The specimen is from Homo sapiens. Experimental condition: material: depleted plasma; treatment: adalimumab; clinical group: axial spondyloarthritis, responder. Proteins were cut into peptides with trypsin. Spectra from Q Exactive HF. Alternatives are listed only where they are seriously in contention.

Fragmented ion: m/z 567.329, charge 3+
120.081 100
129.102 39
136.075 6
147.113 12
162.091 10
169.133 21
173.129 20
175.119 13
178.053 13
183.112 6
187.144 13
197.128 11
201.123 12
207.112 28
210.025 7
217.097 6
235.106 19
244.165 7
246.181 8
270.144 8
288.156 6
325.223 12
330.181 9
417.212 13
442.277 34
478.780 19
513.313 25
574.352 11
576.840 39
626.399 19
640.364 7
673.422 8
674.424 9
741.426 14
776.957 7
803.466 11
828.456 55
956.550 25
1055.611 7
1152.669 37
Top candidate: FSISIPVKSDIAPVAR
ID confidence: 99%
Close rivals: -
Formula: C78H130N20O22 | Theoretical neutral mass: 1698.9669 Da | Intensity explained: 79% | Bonds covered: 11 of 15 | Organism: Homo sapiens | Residues the ladder does not order: I3-I5, P13-A15
Peak assignments:
* 120.081 = imm F
* 169.133 = int PV-28
* 173.129 = int SI-28
* 175.119 = y(1)
* 183.112 = int SI-18
* 197.128 = int PV
* 201.123 = int SI
* 207.112 = a(2)
* 217.097 = b(2)-18
* 235.106 = b(2)
* 270.144 = int SIS-18
* 288.156 = int SIS
* 325.223 = int PVK
* 330.181 = b(3)-18
* 417.212 = b(4)-18
* 442.277 = y(4)
* 478.780 = y(9)(2+)
* 513.313 = y(5)
* 576.840 = y(11)(2+)
* 626.399 = y(6)
* 640.364 = int PVKSDI
* 741.426 = y(7)
* 776.957 = y(15)(2+)
* 828.456 = y(8)
* 956.550 = y(9)
* 1055.611 = y(10)
* 1152.669 = y(11)